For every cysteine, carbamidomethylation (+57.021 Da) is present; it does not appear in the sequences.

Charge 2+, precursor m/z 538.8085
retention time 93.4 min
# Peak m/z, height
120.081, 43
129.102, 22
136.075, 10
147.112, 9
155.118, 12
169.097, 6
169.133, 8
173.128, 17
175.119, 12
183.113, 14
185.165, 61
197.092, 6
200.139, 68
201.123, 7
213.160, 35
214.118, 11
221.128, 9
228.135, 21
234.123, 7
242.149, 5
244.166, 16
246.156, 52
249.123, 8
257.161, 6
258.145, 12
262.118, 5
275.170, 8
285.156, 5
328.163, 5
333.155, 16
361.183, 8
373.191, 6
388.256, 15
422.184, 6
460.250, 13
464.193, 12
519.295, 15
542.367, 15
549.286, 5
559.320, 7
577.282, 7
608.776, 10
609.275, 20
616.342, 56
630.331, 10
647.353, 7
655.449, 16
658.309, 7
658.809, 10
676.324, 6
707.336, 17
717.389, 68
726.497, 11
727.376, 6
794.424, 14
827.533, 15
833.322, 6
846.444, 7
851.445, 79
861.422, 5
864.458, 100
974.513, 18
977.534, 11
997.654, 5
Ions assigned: {"175.119": "y1 +R", "246.156": "y2 +A", "361.183": "y3 +D", "460.250": "y4 +V", "559.320": "y5 +V", "616.342": "y6 +G", "717.389": "y7 +T", "864.458": "y8 +F", "977.534": "y9 +L", "213.160": "b2 +VL", "846.444": "y8-H2O", "185.165": "a2", "221.128": "internal-FT-CO", "249.123": "internal-FT", "258.145": "internal-TGV", "120.081": "imm F"}
What it could be:
1) VLFTGVVDAR (99%)
PTMs: none
Calculated mass: 1075.6026 Da
Precursor error: -0.1 ppm
Bonds covered: 9 of 9
Protein: Mediator of DNA damage checkpoint protein 1 (MDC1, Q14676)
Taxon: Homo sapiens
Measured neutral mass: 1075.602 Da
Order not fixed by the main ion series: none
Further peaks fit a co-eluting peptide: NLGFQMLQK [z=2] - y1 147.112, b2 228.135, y2 275.170, b3 285.156, y3 388.256, y4 519.295, y5 647.353, y6 794.424, y7 851.445

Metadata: organism=Homo sapiens. Experimental condition: strain: HEK293T; material: cells; genotype: 3x-FLAG empty vector; treatment: anti-FLAG pull-down; extract: anti-FLAG immunoprecipitation. Proteins were proteolysed with trypsin. For these measurements the instrument was Orbitrap Fusion and fragmentation was done by HCD.